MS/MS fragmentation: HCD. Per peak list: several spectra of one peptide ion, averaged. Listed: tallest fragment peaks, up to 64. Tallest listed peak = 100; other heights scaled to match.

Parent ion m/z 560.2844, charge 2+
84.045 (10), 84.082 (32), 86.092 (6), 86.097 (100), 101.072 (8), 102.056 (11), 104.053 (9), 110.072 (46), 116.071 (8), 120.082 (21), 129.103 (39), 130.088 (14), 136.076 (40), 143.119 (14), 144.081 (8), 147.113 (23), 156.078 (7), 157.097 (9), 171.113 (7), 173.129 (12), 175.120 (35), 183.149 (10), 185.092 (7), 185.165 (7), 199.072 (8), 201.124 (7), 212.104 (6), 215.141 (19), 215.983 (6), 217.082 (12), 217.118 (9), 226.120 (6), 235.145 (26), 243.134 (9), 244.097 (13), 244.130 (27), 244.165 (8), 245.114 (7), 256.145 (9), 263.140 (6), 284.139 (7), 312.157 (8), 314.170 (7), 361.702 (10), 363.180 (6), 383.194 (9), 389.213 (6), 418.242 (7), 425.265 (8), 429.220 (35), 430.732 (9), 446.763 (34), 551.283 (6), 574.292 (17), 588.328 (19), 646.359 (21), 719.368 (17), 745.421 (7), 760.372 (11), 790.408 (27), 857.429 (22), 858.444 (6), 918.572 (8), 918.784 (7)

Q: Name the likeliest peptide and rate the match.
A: ESIAMYHLR
Est. probability: 99%
Competing matches: none in contention

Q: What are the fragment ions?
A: y1 = 175.120, y3 = 425.265, y4 = 588.328, y5 = 719.368, y6 = 790.408, b2 = 217.082, b2-H2O = 199.072, b3-H2O = 312.157, b4-H2O = 383.194, a1 = 102.056, p-H2O++ = 551.283, immonium E-H2O = 84.045, immonium L/I = 86.097, immonium M = 104.053, immonium H = 110.072, immonium Y = 136.076

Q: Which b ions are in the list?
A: b2.

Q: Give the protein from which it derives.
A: Probable acyltransferase FabY (fabY, P0ADQ2), residues 13 to 21.

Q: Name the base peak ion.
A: The peak at m/z 86.097 belongs to immonium L/I, i.e. the immonium ion of leucine or isoleucine.